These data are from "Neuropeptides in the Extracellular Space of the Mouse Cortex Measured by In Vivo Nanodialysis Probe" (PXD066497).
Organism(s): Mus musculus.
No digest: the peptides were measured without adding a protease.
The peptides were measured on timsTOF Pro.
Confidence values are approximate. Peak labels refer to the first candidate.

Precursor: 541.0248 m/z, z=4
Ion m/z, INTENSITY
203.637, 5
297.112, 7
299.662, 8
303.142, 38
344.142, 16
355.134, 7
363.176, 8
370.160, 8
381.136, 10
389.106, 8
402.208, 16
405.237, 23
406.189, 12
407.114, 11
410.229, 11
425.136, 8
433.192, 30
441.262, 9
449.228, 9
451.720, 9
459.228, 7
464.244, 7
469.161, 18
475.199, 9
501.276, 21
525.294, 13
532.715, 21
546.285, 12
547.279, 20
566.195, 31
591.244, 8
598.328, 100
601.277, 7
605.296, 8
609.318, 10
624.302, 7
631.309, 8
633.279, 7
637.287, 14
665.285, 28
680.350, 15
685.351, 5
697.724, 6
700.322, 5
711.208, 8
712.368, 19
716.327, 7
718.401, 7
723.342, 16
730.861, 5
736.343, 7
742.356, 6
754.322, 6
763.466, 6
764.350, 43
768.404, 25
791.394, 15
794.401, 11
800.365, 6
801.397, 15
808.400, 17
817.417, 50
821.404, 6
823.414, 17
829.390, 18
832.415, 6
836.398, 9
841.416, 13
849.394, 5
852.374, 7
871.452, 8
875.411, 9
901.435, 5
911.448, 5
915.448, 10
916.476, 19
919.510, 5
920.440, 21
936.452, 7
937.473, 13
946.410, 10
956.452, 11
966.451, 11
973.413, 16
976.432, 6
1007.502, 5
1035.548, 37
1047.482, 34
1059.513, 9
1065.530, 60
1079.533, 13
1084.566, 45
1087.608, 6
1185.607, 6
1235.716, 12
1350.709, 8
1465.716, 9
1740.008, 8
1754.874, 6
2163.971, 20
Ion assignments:
ion	m/z
y5	609.32
y6	680.35
y7	817.42
y8	916.48
y10	1084.57
y11	1185.61
y15^2	808.40
b5	546.29
b8	829.39
b16^3	547.28
y17-H2O^2	936.45
b8-H2O^2	406.19
b10-H2O	1059.51
a8	801.40
First choice: LASHHPADFTPAVHASLDKF
Reliability: good, 90%
Chemical formula: C99H145N27O28 | Calculated monoisotopic mass: 2160.0752 Da | Intensity explained: 18% | Bond coverage: 9 of 19 | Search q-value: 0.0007 | Residues whose order the peaks leave open: L1-H5, P6-D8, P11-A12, L17-F20